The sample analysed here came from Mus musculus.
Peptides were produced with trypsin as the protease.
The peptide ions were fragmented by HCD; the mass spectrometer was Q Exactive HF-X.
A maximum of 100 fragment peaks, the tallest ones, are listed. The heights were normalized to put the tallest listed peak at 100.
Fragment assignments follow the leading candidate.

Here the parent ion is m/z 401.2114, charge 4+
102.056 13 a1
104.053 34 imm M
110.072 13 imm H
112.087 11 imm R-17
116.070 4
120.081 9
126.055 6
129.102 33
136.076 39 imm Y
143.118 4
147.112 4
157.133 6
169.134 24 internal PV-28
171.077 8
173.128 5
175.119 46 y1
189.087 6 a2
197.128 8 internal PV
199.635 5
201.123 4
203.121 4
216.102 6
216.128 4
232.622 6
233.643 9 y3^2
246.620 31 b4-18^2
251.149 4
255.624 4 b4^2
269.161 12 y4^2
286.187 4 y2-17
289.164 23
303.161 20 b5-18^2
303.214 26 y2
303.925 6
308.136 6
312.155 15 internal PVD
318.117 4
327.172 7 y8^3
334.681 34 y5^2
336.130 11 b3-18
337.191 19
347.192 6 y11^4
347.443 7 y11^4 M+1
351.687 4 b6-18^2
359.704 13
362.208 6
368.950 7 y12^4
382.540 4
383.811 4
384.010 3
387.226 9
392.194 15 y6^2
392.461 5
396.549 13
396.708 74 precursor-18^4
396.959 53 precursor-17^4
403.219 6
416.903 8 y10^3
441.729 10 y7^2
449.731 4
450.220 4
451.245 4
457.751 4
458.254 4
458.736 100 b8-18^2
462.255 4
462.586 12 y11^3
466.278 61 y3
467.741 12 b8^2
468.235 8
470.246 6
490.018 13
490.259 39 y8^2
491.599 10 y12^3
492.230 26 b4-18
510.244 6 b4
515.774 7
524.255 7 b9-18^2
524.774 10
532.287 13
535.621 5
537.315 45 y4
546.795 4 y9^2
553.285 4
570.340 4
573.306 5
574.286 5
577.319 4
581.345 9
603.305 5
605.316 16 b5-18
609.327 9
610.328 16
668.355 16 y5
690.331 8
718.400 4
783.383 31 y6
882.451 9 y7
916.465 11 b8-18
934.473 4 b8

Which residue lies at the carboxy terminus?
R, arginine.

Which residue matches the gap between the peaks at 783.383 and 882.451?
The gap amounts to 99.068; the matching residue is valine (V) at residue mass 99.068.

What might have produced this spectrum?
#1 ESHRLPVDMAYKR (confidence 99%)